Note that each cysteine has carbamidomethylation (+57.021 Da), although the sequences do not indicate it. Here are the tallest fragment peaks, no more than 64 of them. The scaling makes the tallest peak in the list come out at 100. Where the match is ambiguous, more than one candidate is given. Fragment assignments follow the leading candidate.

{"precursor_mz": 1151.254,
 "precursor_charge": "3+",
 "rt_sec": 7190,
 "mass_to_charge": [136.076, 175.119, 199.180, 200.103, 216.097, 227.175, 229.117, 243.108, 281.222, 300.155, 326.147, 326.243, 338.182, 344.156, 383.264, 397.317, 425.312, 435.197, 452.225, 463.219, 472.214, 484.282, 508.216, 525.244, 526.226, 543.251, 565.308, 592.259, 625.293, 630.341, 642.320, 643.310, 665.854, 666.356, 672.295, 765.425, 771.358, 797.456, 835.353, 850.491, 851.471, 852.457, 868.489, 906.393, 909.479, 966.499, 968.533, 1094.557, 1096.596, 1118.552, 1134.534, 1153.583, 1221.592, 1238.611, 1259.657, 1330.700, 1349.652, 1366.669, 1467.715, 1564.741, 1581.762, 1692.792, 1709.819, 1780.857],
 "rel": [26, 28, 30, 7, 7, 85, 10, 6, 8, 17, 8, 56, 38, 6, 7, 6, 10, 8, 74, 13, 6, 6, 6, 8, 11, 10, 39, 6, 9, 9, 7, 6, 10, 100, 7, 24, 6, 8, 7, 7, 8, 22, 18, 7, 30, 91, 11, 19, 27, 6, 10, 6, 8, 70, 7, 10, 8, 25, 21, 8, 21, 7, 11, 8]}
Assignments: 136.076 immonium Y | 175.119 y1+ | 199.180 a2+ | 200.103 internal AQ | 216.097 internal NT | 227.175 b2+ | 229.117 internal VE | 243.108 internal QN | 300.155 internal AVE | 326.147 internal QNT-H2O | 326.243 b3+ | 338.182 y2+ | 344.156 internal QNT | 397.317 a4+ | 425.312 b4+ | 435.197 y3-NH3+ | 452.225 y3+ | 463.219 internal AVEY | 472.214 internal QNTQ | 565.308 y4+ | 666.356 y5+ | 765.425 y6+ | 797.456 b9+ | 852.457 y7+ | 868.489 b10+ | 909.479 y8+ | 966.499 y9+ | 1094.557 y10+ | 1096.596 b12+ | 1221.592 y12-NH3+ | 1238.611 y12+ | 1259.657 b13+ | 1330.700 b14+ | 1349.652 y13-NH3+ | 1366.669 y13+ | 1467.715 y14+ | 1564.741 y15-NH3+ | 1581.762 y15+ | 1692.792 y16-NH3+ | 1709.819 y16+ | 1780.857 y17+
Best hit: ILVVGGGNSAVEYAIDLAQNTQSGQGGSVTLNYR, probability 99%
Mods: none
Molecular formula: C148H239N43O52
Theoretical neutral mass: 3450.7379 Da
Intensity explained: 85%
Bond coverage: 24 of 33
Source protein: Pyridine nucleotide-disulfide oxidoreductase (trxB_2, A0AAI8ML46)
Taxon: Helicobacter cinaedi
Precursor neutral mass: 3450.740 Da

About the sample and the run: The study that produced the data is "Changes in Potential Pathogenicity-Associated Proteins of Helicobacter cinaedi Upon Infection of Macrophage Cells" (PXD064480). Organism(s): Helicobacter cinaedi CCUG 18818 = ATCC BAA-847. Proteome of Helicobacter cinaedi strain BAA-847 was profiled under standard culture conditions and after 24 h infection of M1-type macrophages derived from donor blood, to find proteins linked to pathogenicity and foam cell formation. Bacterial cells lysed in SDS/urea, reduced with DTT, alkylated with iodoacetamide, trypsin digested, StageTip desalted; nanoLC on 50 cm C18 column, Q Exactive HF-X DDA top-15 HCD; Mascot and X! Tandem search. The sample: strain: ATCC BAA-847. Proteolysis was carried out with trypsin.